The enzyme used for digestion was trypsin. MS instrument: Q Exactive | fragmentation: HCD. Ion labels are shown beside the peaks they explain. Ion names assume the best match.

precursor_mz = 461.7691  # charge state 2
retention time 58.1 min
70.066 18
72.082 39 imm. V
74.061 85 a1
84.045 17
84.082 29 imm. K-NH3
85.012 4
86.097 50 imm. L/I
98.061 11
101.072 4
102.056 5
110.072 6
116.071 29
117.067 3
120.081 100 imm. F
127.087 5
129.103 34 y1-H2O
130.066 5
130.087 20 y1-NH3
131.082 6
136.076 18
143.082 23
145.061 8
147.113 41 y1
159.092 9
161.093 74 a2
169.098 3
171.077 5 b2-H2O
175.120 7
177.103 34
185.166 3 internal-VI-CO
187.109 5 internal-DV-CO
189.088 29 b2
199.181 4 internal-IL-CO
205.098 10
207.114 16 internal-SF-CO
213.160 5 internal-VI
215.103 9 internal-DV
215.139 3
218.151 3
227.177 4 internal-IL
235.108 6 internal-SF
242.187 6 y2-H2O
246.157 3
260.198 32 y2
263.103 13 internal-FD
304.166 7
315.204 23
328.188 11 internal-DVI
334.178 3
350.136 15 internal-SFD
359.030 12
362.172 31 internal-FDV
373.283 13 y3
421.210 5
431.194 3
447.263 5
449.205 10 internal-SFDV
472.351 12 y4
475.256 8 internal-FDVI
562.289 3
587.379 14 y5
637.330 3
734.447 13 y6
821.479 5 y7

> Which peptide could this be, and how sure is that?
TSFDVILK
Chance of being right: 0.99